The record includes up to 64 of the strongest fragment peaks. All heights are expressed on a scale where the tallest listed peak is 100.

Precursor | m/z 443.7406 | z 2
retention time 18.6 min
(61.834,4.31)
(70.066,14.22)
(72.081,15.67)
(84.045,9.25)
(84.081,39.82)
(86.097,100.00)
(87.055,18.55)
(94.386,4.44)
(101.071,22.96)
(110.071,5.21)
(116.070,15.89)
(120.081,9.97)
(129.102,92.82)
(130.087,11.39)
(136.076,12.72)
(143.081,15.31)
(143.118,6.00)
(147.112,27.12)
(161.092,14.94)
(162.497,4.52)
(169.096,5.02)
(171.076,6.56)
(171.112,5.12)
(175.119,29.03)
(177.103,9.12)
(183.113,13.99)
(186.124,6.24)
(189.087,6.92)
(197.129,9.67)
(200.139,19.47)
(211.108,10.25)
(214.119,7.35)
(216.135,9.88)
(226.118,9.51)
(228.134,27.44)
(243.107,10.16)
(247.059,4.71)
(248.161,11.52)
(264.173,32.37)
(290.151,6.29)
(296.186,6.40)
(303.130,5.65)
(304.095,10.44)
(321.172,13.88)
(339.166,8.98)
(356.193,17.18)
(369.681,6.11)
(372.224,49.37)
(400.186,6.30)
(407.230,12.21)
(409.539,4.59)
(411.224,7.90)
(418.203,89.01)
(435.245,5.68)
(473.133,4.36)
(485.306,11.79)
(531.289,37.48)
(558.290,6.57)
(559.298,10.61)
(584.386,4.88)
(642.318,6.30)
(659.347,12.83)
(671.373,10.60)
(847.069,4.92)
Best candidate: LNQIGADR
Reliability: 0.99
Elemental formula: C36H63N13O13 | Monoisotopic mass: 885.4668 Da | Matched intensity: 41% | Cleavages seen: 4 of 7 | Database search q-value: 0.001 | Stretches of unproven order: L1-N2, G5-D7
Fragment assignments:
  84.045 immonium Q-NH3
  86.097 immonium L/I
  87.055 immonium N
  101.071 immonium Q
  175.119 y1+
  200.139 a2+
  211.108 b2-NH3+
  228.134 b2+
  321.172 y6-H2O++
  339.166 b3-NH3+
  356.193 b3+
  418.203 y4+
  531.289 y5+
  642.318 y6-NH3+
  659.347 y6+

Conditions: The analysed material came from Maribacter sp. MAR_2009_72. Conditions of this sample: strain: MAR_2009_72 (DSM 29384); material: cells; medium: HaHa_100V with 0.3 g/L casamino acids; treatment: galactose; dose: 2 g/L; time: harvest at OD600 0.25. The protein sample was treated with trypsin for digestion. The mass spectrometer used was Q Exactive HF, with HCD as the fragmentation method.